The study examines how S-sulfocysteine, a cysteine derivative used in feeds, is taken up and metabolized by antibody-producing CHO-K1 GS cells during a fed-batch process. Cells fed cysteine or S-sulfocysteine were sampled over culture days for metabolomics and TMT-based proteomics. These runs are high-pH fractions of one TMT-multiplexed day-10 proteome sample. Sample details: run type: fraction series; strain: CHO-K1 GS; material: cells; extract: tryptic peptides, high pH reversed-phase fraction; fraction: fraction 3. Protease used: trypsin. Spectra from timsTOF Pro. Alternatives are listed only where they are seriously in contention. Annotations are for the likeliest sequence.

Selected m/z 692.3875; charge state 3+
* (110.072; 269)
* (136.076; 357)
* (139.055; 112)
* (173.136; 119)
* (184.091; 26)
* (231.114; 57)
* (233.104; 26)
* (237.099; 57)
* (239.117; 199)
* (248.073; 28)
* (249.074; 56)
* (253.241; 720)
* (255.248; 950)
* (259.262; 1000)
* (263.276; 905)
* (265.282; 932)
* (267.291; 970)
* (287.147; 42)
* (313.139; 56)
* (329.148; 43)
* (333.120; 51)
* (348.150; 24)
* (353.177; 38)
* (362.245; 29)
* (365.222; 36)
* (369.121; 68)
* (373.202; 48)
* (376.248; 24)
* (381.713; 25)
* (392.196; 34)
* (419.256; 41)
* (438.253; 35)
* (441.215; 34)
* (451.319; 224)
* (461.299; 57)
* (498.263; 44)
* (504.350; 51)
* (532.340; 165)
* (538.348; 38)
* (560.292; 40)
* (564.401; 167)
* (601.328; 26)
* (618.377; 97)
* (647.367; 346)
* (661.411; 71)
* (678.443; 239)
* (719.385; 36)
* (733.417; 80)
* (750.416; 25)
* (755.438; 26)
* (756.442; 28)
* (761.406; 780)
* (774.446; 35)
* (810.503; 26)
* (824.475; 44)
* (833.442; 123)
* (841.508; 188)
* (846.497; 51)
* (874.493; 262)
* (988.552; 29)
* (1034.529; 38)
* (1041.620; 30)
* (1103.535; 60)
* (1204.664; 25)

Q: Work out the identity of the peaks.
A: 451.32 y1, 564.40 y2, 678.44 y3, 841.51 y4, 1041.62 y6, 601.33 y7++, 419.26 b2, 532.34 b3, 647.37 b4, 761.41 b5, 874.49 b6, 1034.53 b7, 661.41 y3-NH3, 824.48 y4-NH3, 1103.54 b8-H2O, 504.35 a3, 733.42 a5, 846.50 a6, 136.08 Y immonium

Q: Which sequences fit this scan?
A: (tmtpro)-GGLDNIC(cam)SIYNLK(tmtpro)
Probability correct: 0.99
Could also be: none close

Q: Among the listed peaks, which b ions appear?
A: b2, b3, b4, b5, b6 and b7.

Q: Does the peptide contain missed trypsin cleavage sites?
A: Missed sites: 0.

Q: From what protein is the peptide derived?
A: Guanine nucleotide-binding protein G(I)/G(S)/G(T) subunit beta-1 (GNB1, Q6TMK6), residues 115 to 127 (other genes whose proteins hold it: 3).

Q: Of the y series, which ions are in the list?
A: y1, y2, y3, y4, y6 and y7.